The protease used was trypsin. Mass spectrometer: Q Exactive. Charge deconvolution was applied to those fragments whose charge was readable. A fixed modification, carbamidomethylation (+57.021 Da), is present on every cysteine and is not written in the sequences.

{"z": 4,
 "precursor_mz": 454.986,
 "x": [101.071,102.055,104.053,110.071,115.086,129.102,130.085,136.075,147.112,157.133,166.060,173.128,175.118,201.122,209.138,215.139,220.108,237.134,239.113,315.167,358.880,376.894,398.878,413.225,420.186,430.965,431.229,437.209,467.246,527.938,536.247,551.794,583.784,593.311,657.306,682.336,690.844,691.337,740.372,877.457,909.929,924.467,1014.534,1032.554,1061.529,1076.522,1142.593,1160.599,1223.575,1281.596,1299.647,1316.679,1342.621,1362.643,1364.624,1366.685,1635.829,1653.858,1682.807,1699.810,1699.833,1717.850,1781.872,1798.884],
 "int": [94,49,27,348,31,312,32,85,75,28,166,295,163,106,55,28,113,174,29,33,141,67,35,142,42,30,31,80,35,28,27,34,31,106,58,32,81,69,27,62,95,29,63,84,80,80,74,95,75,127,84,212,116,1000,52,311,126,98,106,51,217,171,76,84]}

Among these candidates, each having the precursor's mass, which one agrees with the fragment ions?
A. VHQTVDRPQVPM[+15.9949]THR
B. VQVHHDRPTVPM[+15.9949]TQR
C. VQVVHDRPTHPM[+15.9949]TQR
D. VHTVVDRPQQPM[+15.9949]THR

Choice D (VHTVVDRPQQPM[+15.9949]THR). Matched b and y ions: 8 for A, 2 for B, 3 for C and 11 for D.

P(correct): 0.99
Peak labels: imm Q at 101.071, imm M at 104.053, imm H at 110.071, internal-TV-CO at 173.128, y1 at 175.118, internal-TV at 201.122, a2 at 209.138, b2 at 237.134, internal-HT at 239.113, y3 at 413.225, y9-CH4SO²⁺ at 551.794, y9²⁺ at 583.784, y5-CH4SO at 593.311, y5 at 657.306, y11-NH3²⁺ at 682.336, y11²⁺ at 690.844, y12²⁺ at 740.372, b9-H2O at 1014.534, b9 at 1032.554, b10-H2O at 1142.593, b10 at 1160.599, y10 at 1281.596, y11-CH4SO at 1316.679, y11-H2O at 1362.643, y14-CH4SO at 1653.858, y14-H2O at 1699.833, y14 at 1717.850